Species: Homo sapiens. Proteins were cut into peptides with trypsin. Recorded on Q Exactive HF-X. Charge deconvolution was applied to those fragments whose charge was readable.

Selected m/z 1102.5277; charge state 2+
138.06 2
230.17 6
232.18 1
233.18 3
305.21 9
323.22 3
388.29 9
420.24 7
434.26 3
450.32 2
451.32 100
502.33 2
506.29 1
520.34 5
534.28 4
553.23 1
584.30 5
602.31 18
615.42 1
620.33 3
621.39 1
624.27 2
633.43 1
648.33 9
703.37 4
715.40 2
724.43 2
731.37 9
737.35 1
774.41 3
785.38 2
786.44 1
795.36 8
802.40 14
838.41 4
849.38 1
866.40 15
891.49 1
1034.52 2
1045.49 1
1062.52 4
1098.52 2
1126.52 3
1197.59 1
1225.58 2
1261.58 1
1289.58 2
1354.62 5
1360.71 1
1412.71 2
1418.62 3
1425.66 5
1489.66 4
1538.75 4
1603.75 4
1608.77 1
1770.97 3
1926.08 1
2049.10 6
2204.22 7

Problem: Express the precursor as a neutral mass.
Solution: 2203.041 Da, obtained as 2 × (m/z − 1.00728).

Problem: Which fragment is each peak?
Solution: y1 (451.32), y2 (602.31), y3 (715.40), y4 (786.44), b1 (420.24), b2 (534.28), b3 (648.33), b4 (795.36), b5 (866.40), b7 (1126.52), b8 (1289.58), b9 (1418.62), b10 (1489.66), y2-H2O (584.30), b4-CH4SO (731.37), b5-CH4SO (802.40), b5-NH3 (849.38), b7-CH4SO (1062.52), b8-CH4SO (1225.58), b9-CH4SO (1354.62), b10-CH4SO (1425.66), b11-CH4SO (1538.75), a2 (506.29), a3 (620.33), a5 (838.41), a7 (1098.52), a8 (1261.58), internal PYYE (553.23), internal PYYEA (624.27), internal PYYEAL (737.35), whole tag (305.21)

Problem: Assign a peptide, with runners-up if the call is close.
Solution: {"(+304.21)-DNNM(+15.99)APYYEALC(+47.98)K(+304.21)": "90%"}

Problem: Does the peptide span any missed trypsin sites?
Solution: None present.

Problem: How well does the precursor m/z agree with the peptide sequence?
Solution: Calculated m/z: 1102.5284; error: -0.6 ppm.

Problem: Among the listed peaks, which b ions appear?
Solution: b1, b2, b3, b4, b5, b7, b8, b9 and b10.

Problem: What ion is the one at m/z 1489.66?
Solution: Peak at m/z 1489.66, assigned b10: the first 10 residues (DNNMAPYYEA), charge 1+.